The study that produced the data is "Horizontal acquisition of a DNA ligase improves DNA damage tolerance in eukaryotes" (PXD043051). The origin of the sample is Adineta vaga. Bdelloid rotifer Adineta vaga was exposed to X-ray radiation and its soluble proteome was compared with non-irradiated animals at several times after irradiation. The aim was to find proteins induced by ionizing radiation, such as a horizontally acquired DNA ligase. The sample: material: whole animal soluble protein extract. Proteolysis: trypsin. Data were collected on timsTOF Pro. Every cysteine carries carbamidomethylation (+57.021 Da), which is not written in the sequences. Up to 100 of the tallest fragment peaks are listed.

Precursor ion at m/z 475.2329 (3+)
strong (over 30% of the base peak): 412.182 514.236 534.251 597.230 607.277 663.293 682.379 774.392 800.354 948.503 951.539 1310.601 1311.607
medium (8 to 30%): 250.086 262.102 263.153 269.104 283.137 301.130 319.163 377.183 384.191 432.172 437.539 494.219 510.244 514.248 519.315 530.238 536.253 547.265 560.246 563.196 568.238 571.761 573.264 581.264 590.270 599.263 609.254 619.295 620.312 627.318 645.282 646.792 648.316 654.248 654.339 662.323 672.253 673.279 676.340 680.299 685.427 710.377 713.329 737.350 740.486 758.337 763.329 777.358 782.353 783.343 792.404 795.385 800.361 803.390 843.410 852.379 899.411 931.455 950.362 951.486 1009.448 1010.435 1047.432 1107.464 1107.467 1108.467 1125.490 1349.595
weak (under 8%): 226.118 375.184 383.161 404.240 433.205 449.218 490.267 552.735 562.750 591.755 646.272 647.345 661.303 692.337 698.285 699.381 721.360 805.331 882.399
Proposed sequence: IPANEVHETNDGK
Estimated confidence: very high
Mods: none; Mass error: +2.1 ppm; Backbone bonds with an ion: 9 of 12; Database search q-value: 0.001; Measured neutral mass: 1422.677 Da
Explained peaks: 319.16: y_3, 412.18: PANE internal, 433.21: y_4, 437.54: y_12 3+, 534.25: y_5, 562.75: y_10-H2O 2+, 571.76: y_10 2+, 607.28: y_11 2+, 645.28: y_6-H2O, 646.27: y_6-NH3, 646.79: y_12-H2O 2+, 648.32: PANEVH internal, 663.29: y_6, 782.35: y_7-H2O, 800.35: y_7, 882.40: y_8-NH3, 899.41: y_8, 1125.49: y_10-NH3, 1310.60: y_12, 1311.61: y_12 13C